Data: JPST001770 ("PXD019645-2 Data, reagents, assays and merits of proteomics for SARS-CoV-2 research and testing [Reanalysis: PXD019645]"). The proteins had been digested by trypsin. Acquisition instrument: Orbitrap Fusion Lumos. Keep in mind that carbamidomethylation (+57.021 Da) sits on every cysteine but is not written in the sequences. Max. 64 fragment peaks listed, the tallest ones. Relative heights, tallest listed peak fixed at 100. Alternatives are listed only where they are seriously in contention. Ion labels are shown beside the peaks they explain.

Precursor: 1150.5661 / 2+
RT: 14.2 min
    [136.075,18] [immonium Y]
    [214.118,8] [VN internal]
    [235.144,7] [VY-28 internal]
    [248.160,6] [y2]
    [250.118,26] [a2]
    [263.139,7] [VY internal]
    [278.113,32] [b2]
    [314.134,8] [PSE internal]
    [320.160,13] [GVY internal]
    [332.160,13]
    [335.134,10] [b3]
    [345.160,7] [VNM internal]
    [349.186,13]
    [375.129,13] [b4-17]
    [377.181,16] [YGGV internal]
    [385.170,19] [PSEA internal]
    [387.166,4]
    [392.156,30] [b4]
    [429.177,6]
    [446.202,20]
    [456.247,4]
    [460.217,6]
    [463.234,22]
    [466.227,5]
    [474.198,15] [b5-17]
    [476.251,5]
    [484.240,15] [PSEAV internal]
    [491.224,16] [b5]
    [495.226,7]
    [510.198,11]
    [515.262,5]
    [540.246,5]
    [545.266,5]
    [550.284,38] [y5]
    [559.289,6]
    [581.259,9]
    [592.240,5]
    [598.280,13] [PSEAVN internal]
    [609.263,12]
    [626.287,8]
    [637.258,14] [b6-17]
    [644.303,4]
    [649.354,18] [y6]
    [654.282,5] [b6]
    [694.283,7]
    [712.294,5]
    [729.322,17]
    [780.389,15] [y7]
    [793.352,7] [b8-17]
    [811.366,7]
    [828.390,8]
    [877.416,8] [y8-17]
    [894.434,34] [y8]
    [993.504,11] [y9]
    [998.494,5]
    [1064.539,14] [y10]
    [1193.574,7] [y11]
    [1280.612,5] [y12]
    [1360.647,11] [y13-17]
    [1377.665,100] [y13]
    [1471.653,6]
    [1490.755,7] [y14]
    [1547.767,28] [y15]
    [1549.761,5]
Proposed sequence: NYGGVYVGLPSEAVNMVSSQTK (99%)
Modifications: none; Chemical formula: C100H158N26O34S; Precursor mass error: +1.0 ppm; Bonds covered: 17 of 21; Observed mass: 2299.118 Da; Residues the ladder does not order: N1-Y2, S18-Q20, T21-K22